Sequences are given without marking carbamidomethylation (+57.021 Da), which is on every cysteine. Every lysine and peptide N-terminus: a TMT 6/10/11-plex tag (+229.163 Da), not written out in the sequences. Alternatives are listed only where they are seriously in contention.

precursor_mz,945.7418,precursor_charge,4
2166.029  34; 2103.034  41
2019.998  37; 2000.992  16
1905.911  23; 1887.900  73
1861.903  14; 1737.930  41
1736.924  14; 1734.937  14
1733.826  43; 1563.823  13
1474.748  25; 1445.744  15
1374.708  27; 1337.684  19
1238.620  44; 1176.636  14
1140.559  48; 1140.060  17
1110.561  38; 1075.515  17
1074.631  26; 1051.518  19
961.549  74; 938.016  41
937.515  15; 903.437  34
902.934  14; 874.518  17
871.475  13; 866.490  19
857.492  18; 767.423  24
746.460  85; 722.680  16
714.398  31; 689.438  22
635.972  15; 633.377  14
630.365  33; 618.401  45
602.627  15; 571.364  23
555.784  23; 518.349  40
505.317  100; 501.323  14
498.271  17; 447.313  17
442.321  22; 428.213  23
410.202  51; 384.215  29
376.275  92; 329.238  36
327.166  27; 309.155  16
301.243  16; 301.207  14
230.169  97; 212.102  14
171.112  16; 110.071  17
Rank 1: AISEHVEDAGVHSGDATLM[Oxidation]LPTQTISQGAIEK 0.75; AISEHVEDAGVHSGDATLMLP[Oxidation]TQTISQGAIEK 0.25
The site of the modification is ambiguous.
Source protein: Carbamoyl-phosphate synthase [ammonia], mitochondrial (Cps1, Q8C196)
Observed mass: 3778.938 Da
Identified fragments (first sequence): y2 = 505.317; tag ion = 230.169; y1 = 376.275; y5 = 746.460; y7 = 961.549; b17-H2O = 1887.900; y3 = 618.401; b10 = 1238.620; b15 = 1733.826; y15++ = 938.016; b8 = 1110.561; b19 = 2166.029; b4 = 630.365; b5++ = 384.215; int. PTQ = 327.166; y8 = 1074.631; b12 = 1474.748; b5 = 767.423; b17 = 1905.911; int. PTQT = 428.213; b8++ = 555.784; y4 = 689.438; b11 = 1337.684; b6 = 866.490; y6-NH3 = 857.492; b20++ = 1140.060; b7++ = 498.271; imm H = 110.071; y6 = 874.518; b19+++ = 722.680; int. PTQ-H2O = 309.155; b18-H2O = 2000.992; b17+++ = 635.972; b16++ = 902.934; b1 = 301.207; b3 = 501.323

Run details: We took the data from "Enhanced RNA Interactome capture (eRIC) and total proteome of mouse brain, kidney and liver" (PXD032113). Organism: Mus musculus. Experimental condition: strain: C57BL/6J; genotype: wild type. The proteins were cleaved with trypsin. Instrument for these spectra: Orbitrap Fusion Lumos.